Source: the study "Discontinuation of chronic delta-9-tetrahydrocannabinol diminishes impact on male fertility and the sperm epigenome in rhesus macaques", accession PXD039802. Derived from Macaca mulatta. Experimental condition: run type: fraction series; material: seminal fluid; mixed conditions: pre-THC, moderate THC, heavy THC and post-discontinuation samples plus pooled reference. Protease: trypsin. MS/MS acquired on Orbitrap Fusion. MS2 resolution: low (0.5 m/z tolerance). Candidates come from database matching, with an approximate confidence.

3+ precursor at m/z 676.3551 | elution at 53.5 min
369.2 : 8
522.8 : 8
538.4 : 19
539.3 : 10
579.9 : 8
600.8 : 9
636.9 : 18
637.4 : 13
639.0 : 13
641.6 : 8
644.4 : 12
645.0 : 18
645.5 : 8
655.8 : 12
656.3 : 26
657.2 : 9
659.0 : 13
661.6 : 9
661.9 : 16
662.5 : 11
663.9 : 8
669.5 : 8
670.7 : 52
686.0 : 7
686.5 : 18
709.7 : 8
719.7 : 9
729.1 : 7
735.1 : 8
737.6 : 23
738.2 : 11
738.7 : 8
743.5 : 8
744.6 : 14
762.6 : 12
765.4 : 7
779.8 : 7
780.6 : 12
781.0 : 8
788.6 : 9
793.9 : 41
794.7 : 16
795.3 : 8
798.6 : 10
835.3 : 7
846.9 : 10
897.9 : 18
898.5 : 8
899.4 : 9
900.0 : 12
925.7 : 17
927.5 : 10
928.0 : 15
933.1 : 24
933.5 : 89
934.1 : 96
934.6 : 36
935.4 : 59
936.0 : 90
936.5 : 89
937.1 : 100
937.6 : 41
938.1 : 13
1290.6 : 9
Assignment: [+304.2071]-K[+304.2071]C[+57.0215]FNNVTGYC[+57.0215]R
How sure: confident, 99%
Close rivals: n/a
Modified residues: a TMTpro tag on the N-terminus, a TMTpro tag on K1, carbamidomethylation on C2 and carbamidomethylation on C10 | Precursor error: +3.0 ppm | Intensity explained: 15% | Bond coverage: 6 of 10 | From protein: Beta-defensin (EGK_02552, A0A8J8XVF9) | Protein positions: 23-33 | Residues the ladder does not order: C2-F3, N5-V6, T7-G8, C10-R11
Fragment annotation:
precursor-H2O³⁺: 670.7
y5: 656.3
b1: 737.6
b5²⁺ or y10-H2O²⁺: 636.9
b6²⁺: 686.5
b9²⁺: 846.9
y10: 1290.6
y5 isotope: 657.2
b1²⁺ or y6-H2O²⁺: 369.2
b3²⁺: 522.8
b4²⁺: 579.9
b8²⁺: 765.4